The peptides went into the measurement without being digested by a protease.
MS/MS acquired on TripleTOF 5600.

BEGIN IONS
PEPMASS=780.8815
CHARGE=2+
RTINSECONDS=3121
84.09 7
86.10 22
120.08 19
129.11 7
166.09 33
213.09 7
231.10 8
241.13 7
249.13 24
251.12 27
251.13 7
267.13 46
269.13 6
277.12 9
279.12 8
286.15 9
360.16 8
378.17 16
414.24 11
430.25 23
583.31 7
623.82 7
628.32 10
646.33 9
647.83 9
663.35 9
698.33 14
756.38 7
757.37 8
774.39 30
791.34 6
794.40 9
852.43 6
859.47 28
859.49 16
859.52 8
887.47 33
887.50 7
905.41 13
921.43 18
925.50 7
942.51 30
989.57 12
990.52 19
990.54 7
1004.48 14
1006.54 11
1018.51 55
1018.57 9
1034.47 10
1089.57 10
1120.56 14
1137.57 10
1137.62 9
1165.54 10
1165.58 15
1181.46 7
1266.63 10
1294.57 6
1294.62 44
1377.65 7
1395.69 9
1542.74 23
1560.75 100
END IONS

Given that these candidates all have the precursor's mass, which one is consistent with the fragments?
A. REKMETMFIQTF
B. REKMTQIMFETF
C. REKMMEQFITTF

(B)
Matched b and y fragment ions: 7 for A, 13 for B and 8 for C.

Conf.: 0.99
Assigned peaks:
| m/z | ion |
|---|---|
| 1560.75 | p |
| 1018.51 | b8 |
| 267.13 | y2 |
| 1294.62 | b10 |
| 166.09 | y1 |
| 887.47 | b7 |
| 774.39 | b6 |
| 249.13 | y2-H2O |
| 120.08 | immonium F |
| 990.52 | a8 |
| 378.17 | y3-H2O |
| 1165.58 | b9 |
| 698.33 | b11++ |
| 414.24 | b3 |
| 628.32 | b5-H2O |
| 1266.63 | a10 |
| 286.15 | b2 |
| 646.33 | b5 |
| 1395.69 | b11 |
| 757.37 | b6-NH3 |
| 231.10 | internal ET |
| 1377.65 | b11-H2O |
| 583.31 | b9++ |
| 756.38 | b6-H2O |
| 269.13 | b2-NH3 |